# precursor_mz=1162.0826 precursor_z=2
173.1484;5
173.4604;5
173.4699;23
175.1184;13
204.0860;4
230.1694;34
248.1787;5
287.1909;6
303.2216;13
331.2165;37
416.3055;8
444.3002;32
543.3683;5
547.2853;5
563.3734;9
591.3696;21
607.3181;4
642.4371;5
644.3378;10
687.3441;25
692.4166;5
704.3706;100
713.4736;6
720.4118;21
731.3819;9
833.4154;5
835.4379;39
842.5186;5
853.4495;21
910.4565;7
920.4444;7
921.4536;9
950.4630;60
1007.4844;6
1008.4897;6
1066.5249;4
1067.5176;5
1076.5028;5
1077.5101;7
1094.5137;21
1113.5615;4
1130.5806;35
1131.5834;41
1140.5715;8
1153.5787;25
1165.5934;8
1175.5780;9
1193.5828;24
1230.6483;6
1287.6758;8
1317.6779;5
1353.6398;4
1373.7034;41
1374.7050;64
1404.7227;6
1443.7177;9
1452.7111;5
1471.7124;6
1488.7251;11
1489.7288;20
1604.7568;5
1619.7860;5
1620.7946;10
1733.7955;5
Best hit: [TMT6plex]-TLFEDN[Deamidated]GSVPISEPPTFSR
Probability: 0.99
Mods: a TMT 6/10/11-plex tag on the N-terminus and deamidation on N6
Share of listed intensity explained: 74%
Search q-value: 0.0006
Protein match: Inosine/uridine-preferring nucleoside hydrolase domain-containing protein (CTHT_0060110, G0SEY2)
Location: 127-145
Order taken from the database: P10-I11, P15-S18
Peaks accounted for:
y1 +R: 175.1184
y5: 607.3181
y6 +P: 704.3706
y7 +E: 833.4154
y8 +S: 920.4444
y10 +PI: 1130.5806
y13 +GSV: 1373.7034
y14 +N[Deamidated]: 1488.7251
b1 +[TMT6plex]-T: 331.2165
b2 +L: 444.3002
b3 +F: 591.3696
b4 +E: 720.4118
b5 +D: 835.4379
b6 +N[Deamidated]: 950.4630
b7 +G: 1007.4844
b8 +S: 1094.5137
b9 +V: 1193.5828
b13: 1619.7860
y10-17: 1113.5615
y14-17: 1471.7124
b8-18: 1076.5028
b9-18: 1175.5780
a1: 303.2216
a2: 416.3055
a3: 563.3734
a4: 692.4166
a8: 1066.5249
a9: 1165.5934
p-17^2+: 1153.5787
tag ion: 230.1694
b7 iso1: 1008.4897
y10 iso1: 1131.5834
y13 iso1: 1374.7050

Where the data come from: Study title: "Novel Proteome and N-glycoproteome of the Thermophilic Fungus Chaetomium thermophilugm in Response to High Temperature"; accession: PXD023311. The sample was obtained from Thermochaetoides thermophila. Experimental condition: strain: CGMCC 3.17990; material: mycelium; medium: CCM medium; time: 3 days growth; temperature: 30, 50 and 55 °C mixed in one TMT set; fraction: 11. The proteins were cleaved with trypsin. Note that the data were acquired on Q Exactive Plus with HCD fragmentation.